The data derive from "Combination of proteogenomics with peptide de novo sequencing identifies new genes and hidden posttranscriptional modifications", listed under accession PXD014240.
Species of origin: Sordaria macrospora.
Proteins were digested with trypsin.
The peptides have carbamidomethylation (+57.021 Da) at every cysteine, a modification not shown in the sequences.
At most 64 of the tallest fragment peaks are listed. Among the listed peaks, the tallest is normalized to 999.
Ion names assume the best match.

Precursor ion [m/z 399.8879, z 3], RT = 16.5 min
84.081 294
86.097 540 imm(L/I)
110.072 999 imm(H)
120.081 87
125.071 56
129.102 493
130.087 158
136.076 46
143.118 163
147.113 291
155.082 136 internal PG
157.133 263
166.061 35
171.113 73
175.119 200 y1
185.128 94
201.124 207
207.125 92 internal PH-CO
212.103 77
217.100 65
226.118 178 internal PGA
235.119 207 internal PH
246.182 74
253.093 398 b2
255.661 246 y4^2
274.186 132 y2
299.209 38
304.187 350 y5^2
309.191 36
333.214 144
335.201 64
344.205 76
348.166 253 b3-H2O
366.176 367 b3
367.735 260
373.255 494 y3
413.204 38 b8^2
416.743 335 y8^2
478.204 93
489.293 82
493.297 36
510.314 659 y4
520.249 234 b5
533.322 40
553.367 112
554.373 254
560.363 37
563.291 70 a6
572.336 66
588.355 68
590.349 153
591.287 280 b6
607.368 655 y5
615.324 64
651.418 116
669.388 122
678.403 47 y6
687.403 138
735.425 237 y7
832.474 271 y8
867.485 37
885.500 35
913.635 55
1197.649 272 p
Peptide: HDIPGAPHVVR
Probability correct: 99%
Alternative assignments: none
Elemental formula: C53H84N18O14 | Precursor error: +0.4 ppm | Backbone bonds with an ion: 9 of 10 | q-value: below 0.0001 | Organism: Sordaria macrospora | Precursor neutral mass: 1196.642 Da | Termini: one end was not made by the enzyme | Order not shown by the fragments: H1-D2